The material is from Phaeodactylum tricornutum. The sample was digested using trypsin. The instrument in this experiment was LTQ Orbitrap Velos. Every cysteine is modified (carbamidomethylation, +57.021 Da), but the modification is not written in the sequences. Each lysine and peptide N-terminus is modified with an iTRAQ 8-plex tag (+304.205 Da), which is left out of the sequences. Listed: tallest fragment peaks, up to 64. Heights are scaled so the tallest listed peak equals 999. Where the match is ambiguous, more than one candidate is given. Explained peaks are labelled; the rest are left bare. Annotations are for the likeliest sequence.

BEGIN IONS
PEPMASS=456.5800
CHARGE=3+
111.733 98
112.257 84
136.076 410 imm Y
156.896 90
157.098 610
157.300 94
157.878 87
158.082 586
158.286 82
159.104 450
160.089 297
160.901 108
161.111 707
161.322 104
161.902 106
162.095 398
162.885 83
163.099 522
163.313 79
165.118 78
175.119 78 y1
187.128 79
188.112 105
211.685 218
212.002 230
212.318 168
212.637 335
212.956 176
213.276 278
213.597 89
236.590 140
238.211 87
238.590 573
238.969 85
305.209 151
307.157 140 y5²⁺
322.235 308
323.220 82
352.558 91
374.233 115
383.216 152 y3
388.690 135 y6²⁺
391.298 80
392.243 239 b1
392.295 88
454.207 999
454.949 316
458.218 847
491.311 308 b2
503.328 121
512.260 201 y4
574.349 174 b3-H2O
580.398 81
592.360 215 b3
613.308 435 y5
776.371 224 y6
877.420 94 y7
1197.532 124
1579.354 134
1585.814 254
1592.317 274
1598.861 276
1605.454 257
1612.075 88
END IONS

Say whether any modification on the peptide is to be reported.
None to report.

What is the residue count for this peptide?
9 residues in total.

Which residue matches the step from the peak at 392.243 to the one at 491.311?
The two peaks differ by 99.068; this matches valine (V), residue mass 99.068.

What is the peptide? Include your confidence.
SVTYTEHAR
P(correct): 0.99

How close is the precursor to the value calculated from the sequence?
We calculate m/z 456.5789, so the error is +2.5 ppm.

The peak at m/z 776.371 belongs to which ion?
Assignment for m/z 776.371: y6, i.e. the last 6 residues (YTEHAR), charge 1+.

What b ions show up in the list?
b1, b2 and b3.